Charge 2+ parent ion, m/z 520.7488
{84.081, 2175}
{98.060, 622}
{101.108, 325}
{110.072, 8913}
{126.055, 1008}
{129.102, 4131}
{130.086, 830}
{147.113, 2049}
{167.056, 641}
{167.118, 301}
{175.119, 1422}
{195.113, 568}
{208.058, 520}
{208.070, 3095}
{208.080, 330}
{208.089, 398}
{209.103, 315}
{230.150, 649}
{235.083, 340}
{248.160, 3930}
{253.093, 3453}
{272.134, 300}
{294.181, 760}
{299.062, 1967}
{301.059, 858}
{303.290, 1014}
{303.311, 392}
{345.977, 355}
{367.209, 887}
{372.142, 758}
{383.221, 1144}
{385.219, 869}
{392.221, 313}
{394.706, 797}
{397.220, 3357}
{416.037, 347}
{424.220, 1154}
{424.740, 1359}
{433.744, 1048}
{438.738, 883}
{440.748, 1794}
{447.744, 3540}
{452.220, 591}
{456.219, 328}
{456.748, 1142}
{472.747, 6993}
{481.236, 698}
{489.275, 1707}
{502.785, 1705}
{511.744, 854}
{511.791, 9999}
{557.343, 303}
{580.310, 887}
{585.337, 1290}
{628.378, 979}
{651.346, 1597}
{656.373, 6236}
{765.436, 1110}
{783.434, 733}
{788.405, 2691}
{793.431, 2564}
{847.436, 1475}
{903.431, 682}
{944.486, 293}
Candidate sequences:
#1 HDHAIYER (confident, 99%)
Precursor mass error: -0.5 ppm
Matched intensity: 22%
Bond coverage: 5 of 7
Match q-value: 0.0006
Organism: Mus musculus
Residues whose order the peaks leave open: I5-E7
What each peak is: 110.072 imm(H), 175.119 y1, 235.083 b2-H2O, 253.093 b2, 372.142 b3-H2O, 394.706 y6++, 452.220 y7++, 511.744 prec-H2O++, 580.310 y4, 651.346 y5, 788.405 y6, 903.431 y7
Probable second peptide in the scan: RDSILAHTK/2 at m/z 520.80, with 147.113 y1, 248.160 y2, 272.134 b2, 385.219 y3, 585.337 b5, 656.373 b6, 793.431 b7

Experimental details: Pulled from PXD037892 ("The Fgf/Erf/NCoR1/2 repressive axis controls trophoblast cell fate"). The biological material was derived from Mus musculus. The sample: strain: TSGFP trophoblast stem cell line; material: trophoblast stem cells; genotype: Tbl1x-3xFlag overexpression; treatment: PD0325901; dose: 3 µM; extract: anti-FLAG co-immunoprecipitation of nuclear extract, on-bead digest; method: Q Exactive HF. The proteins had been digested by trypsin. Precursors were fragmented using HCD.